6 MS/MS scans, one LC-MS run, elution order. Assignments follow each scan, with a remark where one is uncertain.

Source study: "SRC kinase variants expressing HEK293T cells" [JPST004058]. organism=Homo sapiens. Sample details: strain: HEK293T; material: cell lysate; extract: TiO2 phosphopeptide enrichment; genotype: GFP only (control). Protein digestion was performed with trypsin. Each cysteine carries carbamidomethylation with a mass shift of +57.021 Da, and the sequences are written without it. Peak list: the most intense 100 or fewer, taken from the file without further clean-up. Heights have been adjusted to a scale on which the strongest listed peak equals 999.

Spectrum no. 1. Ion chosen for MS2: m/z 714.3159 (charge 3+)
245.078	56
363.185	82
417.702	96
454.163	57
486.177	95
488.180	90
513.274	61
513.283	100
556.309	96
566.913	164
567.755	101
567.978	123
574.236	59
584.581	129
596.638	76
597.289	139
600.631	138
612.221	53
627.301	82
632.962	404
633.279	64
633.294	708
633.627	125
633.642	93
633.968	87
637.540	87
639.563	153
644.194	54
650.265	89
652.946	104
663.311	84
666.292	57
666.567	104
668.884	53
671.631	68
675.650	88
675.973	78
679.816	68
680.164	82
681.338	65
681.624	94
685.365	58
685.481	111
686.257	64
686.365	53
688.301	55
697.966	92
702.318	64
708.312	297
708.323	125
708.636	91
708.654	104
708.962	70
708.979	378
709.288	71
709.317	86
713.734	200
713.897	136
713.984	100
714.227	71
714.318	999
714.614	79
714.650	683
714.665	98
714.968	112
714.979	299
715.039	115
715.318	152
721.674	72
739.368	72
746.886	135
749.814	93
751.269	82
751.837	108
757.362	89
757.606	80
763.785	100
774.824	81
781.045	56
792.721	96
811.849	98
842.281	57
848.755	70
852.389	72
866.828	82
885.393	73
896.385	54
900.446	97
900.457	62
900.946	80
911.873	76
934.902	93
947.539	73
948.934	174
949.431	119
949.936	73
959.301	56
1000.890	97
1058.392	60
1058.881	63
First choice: EDPGSGVRVS[Phospho]PKS[Phospho]PPTDQK
Certainty: 0.70
Could also be: EDPGSGVRVSPKS[Phospho]PPT[Phospho]DQK (0.10); another sequence or form (0.20)
These differ only in where the modification sits.
Peak identities, taking the likeliest candidate: 245.078 b2 | 486.177 b5 | 632.962 y17^3 | 633.294 y17^3 iso1 | 633.627 y17^3 iso2 | 633.968 y17^3 iso3 | 679.816 b13-H3PO4^2 | 685.365 y6 | 686.365 y6 iso1 | 708.312 p-H2O^3 | 708.636 p-NH3^3 | 714.318 p^3 | 714.650 p^3 iso1 | 714.979 p^3 iso2 | 715.318 p^3 iso3 | 948.934 y17^2 | 949.431 y17^2 iso1 | 949.936 y17^2 iso2

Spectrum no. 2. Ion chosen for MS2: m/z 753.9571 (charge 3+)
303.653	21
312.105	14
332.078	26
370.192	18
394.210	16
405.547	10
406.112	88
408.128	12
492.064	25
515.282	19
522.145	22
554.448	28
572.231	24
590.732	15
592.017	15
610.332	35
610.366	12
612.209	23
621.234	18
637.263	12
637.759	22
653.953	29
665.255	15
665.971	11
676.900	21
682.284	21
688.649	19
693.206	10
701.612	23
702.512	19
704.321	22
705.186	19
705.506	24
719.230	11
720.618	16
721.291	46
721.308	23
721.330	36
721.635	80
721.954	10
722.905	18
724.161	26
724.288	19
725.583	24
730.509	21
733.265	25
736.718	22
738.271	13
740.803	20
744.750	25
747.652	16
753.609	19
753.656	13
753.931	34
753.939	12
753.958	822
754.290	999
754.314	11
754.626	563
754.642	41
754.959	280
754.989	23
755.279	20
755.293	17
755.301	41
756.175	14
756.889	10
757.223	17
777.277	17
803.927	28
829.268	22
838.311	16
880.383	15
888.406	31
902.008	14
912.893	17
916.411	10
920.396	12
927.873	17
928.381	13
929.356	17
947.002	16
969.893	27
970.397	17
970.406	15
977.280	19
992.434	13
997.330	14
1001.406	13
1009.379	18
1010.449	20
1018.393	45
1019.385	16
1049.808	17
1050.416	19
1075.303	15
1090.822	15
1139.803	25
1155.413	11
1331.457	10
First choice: S[Phospho]HTPSFTSCSSSHS[Phospho]PPGPSR
Certainty: 0.15
Could also be: SHT[Phospho]PSFTSCSSSHS[Phospho]PPGPSR (0.15); S[Phospho]HTPSFTSCSSS[Phospho]HSPPGPSR (0.15); SHT[Phospho]PSFTSCSSS[Phospho]HSPPGPSR (0.15); another sequence or form (0.40)
These differ only in where the modification sits.
Peak identities, taking the likeliest candidate: 406.112 b3 | 610.332 y6 | 721.291 p-H3PO4^3 | 733.265 b13-H2O^2 | 753.958 p^3 | 754.290 p^3 iso1 | 754.626 p^3 iso2 | 754.959 p^3 iso3 | 838.311 b7 | 927.873 y17^2 | 928.381 y17^2 iso1 | 969.893 y18-NH3^2 | 970.397 y18-NH3^2 iso1 | 1001.406 y9

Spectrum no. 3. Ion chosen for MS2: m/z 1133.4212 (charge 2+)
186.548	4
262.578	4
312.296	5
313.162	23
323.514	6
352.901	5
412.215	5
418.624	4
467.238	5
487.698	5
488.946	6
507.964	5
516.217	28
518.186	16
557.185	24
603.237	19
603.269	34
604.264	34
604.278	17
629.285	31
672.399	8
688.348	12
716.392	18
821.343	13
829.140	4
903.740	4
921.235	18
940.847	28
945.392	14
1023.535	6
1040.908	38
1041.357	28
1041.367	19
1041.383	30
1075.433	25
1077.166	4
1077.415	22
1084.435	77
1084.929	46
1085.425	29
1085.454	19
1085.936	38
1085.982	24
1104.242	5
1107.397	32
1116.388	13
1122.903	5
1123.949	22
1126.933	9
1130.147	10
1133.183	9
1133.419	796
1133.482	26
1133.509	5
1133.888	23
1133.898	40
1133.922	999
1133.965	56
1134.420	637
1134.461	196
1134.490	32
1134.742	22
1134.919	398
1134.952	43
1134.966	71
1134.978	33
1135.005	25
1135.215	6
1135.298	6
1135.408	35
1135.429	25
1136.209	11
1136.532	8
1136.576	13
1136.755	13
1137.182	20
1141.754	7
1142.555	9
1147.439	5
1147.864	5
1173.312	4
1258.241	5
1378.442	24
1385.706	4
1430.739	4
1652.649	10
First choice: SPMAESLDGGCSSS[Phospho]SEDQGER
Certainty: 0.30
Could also be: SPMAESLDGGCSS[Phospho]SSEDQGER (0.30); SPMAESLDGGCSSSS[Phospho]EDQGER (0.15); SPMAESLDGGCS[Phospho]SSSEDQGER (0.10)
These differ only in where the modification sits.
Species: Homo sapiens
Peak identities, taking the likeliest candidate: 603.237 b6 | 604.264 y5 | 945.392 b10 | 1040.908 y20-H3PO4^2 | 1041.367 y19^2 | 1084.435 p-H3PO4^2 | 1084.929 p-H3PO4^2 iso1 | 1085.425 p-H3PO4^2 iso2 | 1085.936 p-H3PO4^2 iso3 | 1378.442 y12 | 1652.649 y16-H3PO4

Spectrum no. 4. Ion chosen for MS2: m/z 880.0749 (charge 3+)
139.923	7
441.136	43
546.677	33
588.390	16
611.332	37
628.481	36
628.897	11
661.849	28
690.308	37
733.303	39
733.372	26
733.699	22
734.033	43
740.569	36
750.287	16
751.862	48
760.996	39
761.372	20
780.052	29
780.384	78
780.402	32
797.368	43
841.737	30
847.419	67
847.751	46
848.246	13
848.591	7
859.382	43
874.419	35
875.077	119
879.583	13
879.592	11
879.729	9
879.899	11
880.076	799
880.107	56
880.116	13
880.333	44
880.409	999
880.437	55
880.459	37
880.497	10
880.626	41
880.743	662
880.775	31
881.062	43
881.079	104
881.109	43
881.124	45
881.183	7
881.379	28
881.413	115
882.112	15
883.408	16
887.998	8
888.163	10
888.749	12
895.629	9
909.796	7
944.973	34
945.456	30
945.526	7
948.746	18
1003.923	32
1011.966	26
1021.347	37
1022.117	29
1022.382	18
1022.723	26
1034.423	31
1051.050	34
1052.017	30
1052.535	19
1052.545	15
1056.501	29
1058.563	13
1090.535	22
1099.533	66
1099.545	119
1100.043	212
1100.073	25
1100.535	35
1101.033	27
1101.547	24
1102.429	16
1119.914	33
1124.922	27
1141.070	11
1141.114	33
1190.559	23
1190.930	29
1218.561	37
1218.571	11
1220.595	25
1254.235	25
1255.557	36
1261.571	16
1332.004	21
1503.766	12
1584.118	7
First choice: TTGT[Phospho]PPDSSLVTYELHSRPEQDK
Certainty: 0.80
Could also be: T[Phospho]TGTPPDSSLVTYELHSRPEQDK (0.05); another sequence or form (0.15)
These differ only in where the modification sits.
Species: Homo sapiens
Peak identities, taking the likeliest candidate: 441.136 b4 | 751.862 y12^2 | 847.419 p-H3PO4^3 | 847.751 p-H3PO4^3 iso1 | 880.076 p^3 | 944.973 y16^2 | 1011.966 b18^2 | 1090.535 y19-H2O^2 | 1099.545 y19^2 | 1100.043 y19^2 iso1 | 1141.070 y20-H3PO4^2 | 1218.561 y21^2 | 1220.595 y10-H2O

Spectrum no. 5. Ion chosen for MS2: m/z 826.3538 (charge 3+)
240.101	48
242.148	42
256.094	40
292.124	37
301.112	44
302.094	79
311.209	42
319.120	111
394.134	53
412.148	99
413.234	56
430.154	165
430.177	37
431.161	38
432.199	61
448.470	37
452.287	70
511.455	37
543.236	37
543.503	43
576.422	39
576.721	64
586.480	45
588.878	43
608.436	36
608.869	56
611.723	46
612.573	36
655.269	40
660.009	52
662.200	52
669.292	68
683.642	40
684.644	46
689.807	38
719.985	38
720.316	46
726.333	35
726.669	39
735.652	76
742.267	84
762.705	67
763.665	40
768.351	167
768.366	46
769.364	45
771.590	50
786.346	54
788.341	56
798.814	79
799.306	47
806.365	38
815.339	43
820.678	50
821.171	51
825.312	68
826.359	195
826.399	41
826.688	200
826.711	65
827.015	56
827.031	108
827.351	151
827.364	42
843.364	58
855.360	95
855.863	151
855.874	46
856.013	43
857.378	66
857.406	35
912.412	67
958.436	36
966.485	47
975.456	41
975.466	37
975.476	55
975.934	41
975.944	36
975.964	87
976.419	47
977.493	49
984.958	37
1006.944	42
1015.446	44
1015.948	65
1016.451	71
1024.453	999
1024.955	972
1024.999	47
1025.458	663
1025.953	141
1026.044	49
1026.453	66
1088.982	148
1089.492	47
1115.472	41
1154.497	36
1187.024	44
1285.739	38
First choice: DGEQPQILLEDSS[Phospho]AGEDSVHDR
Certainty: 0.65
Could also be: DGEQPQILLEDSSAGEDS[Phospho]VHDR (0.15); DGEQPQILLEDS[Phospho]SAGEDSVHDR (0.10)
These differ only in where the modification sits.
Species: Homo sapiens
Peak identities, taking the likeliest candidate: 242.148 internal QI | 302.094 b3 | 412.148 b4-H2O | 430.154 b4 | 431.161 b4 iso1 | 452.287 internal PQIL | 576.721 y10^2 | 611.723 y11-NH3^2 | 655.269 b6 | 742.267 y13^2 | 768.351 b7 | 798.814 y14^2 | 806.365 y15-H3PO4^2 | 820.678 p-NH3^3 | 826.359 p^3 | 826.688 p^3 iso1 | 855.360 y15^2 | 855.863 y15^2 iso1 | 857.378 y7 | 975.466 y18-H3PO4^2 | 975.934 y17^2 | 977.493 b9-NH3 | 1015.446 y18-H2O^2 | 1015.948 y18-NH3^2 | 1016.451 y18-NH3^2 iso1 | 1024.453 y18^2 | 1024.955 y18^2 iso1 | 1025.458 y18^2 iso2 | 1025.953 y18^2 iso3

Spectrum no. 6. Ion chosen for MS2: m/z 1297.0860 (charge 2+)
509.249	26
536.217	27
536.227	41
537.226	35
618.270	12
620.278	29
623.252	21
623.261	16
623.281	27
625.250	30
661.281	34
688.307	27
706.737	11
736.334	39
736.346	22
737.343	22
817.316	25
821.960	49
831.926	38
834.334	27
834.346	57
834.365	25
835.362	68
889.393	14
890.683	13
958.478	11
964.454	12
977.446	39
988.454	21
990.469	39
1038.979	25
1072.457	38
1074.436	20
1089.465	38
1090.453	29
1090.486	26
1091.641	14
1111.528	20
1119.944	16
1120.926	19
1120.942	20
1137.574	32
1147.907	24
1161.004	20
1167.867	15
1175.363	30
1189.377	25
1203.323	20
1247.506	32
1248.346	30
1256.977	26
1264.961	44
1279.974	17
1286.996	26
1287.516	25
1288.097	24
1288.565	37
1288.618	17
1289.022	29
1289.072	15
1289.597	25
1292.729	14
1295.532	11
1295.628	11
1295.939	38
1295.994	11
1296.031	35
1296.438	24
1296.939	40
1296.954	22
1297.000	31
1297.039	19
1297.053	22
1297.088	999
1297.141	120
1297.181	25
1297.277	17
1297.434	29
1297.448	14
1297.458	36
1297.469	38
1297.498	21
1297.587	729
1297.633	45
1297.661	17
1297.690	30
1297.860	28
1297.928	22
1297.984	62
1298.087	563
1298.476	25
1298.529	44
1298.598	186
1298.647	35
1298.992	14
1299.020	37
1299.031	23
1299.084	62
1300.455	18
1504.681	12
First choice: EATNTTSEPSAPSQDLLDLSPS[Phospho]PR
Certainty: 0.85
Could also be: another sequence or form (0.15)
Matched intensity: 28% | Species: Homo sapiens
Peak identities: 536.227 y4 | 618.270 b6 | 623.252 y5 | 736.334 y6 | 737.343 y6 iso1 | 817.316 b8-NH3 | 834.334 y7-NH3 | 834.346 b8 | 964.454 y8 | 988.454 y18^2 | 1038.979 y19^2 | 1072.457 b11-NH3 | 1089.465 b11 | 1288.097 p-H2O^2 | 1288.565 p-NH3^2 | 1289.072 p-NH3^2 iso1 | 1297.088 p^2 | 1504.681 y13